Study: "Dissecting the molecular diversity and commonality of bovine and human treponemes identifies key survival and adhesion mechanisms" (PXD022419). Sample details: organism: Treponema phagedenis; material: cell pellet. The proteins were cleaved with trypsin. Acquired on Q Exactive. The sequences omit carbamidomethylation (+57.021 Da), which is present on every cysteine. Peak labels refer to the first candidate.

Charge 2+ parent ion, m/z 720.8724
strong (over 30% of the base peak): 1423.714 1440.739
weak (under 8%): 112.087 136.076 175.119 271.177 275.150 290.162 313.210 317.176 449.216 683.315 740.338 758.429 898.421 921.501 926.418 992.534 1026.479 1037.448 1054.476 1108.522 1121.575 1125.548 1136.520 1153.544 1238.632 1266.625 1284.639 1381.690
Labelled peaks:
* 175.119 = y1+
* 758.429 = y6+
* 921.501 = y7+
* 992.534 = y8+
* 1121.575 = y9+
* 1284.639 = y10+
* 449.216 = b3+
* 683.315 = b5+
* 740.338 = b6+
* 926.418 = b7+
* 1054.476 = b8+
* 1153.544 = b9+
* 1266.625 = b10+
* 271.177 = y2-NH3+
* 1037.448 = b8-NH3+
* 1136.520 = b9-NH3+
* 898.421 = a7+
* 1026.479 = a8+
* 1125.548 = a9+
* 1238.632 = a10+
* 1440.739 = precursor+
* 112.087 = immonium R-NH3
* 136.076 = immonium Y
Matches:
#1 RYEAYGWQVLR	0.99
Calculated mass: 1439.7310 Da
Share of listed intensity explained: 80%
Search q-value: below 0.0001
Protein: Transketolase (tkt, A0A0B7GWP7)
Location: 206-216
Residues whose order the peaks leave open: none